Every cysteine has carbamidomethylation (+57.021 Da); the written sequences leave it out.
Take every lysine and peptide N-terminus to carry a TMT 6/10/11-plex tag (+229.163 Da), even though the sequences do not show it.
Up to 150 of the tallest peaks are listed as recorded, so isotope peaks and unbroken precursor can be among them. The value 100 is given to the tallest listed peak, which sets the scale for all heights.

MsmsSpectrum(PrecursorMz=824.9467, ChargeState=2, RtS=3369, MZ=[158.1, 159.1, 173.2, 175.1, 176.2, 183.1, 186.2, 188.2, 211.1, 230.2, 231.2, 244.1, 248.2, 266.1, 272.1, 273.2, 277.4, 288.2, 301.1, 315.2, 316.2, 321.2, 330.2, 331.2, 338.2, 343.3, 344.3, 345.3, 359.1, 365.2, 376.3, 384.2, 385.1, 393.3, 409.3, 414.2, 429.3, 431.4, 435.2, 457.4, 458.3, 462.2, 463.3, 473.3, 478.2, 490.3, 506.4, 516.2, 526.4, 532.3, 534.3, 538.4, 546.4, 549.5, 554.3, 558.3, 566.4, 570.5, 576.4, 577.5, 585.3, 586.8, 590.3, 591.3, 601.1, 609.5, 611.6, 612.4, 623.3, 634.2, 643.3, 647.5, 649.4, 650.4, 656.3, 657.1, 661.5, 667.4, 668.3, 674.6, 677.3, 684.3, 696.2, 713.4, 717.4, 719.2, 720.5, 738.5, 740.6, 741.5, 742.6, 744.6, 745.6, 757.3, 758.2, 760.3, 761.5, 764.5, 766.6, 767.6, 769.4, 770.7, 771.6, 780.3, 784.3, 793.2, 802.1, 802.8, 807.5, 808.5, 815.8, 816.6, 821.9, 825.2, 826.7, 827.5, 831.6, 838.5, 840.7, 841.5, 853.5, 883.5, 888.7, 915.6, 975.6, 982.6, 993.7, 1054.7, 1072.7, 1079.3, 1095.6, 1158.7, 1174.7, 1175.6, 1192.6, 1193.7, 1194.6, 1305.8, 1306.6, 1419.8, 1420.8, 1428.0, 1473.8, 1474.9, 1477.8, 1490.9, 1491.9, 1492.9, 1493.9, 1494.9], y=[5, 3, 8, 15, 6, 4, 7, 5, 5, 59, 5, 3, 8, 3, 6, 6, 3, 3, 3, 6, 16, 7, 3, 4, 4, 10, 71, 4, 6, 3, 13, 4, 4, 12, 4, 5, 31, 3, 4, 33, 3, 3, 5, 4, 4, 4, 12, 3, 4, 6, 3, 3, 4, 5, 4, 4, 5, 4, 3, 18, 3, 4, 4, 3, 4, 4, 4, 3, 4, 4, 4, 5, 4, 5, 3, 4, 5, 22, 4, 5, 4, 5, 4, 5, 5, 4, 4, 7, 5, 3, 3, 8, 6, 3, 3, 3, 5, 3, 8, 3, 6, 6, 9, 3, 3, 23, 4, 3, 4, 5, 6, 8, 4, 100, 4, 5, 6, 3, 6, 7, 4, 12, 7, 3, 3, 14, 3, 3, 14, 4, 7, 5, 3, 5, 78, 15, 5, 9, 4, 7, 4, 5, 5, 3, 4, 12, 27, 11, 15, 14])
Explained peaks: [(175.1, "y(1) +R"), (338.2, "y(2) +Y"), (566.4, "y(4) +NN"), (883.5, "y(7) +SET"), (1095.6, "y(9) +LV"), (1192.6, "y(10) +P"), (1305.8, "y(11) +I"), (344.3, "b(1) +N"), (457.4, "b(2) +I"), (554.3, "b(3) +P"), (766.6, "b(5) +LV"), (853.5, "b(6) +S"), (158.1, "y(1)-NH3"), (321.2, "y(2)-NH3"), (1174.7, "y(10)-H2O"), (1175.6, "y(10)-NH3"), (316.2, "a(1)"), (429.3, "a(2)"), (526.4, "a(3)"), (738.5, "a(5)"), (667.4, "y(5) or b(4)"), (982.6, "b(7) or y(8)"), (815.8, "prec-H2O++"), (458.3, "b(2) M+1"), (767.6, "b(5) M+1"), (1193.7, "y(10) M+1"), (1306.6, "y(11) M+1")]
Match: NIPLVSETNNYR
Reliability: almost certain, 99%
Modified residues: only the fixed ones
Chemical formula: C69[13C]4H118N19[15N]O23
Theoretical neutral mass: 1647.8783 Da
Mass error: +0.3 ppm
Bond coverage: 8 of 11
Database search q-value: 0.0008
Protein's organism: Homo sapiens
Measured neutral mass: 1647.879 Da
Cleavage: one end was not made by the enzyme

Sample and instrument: Taxon: Homo sapiens. Proteins were subjected to digestion with trypsin. Peptides were fragmented with HCD and the spectra were recorded on Orbitrap Fusion. Low-resolution MS/MS; allow 0.5 m/z on fragment masses.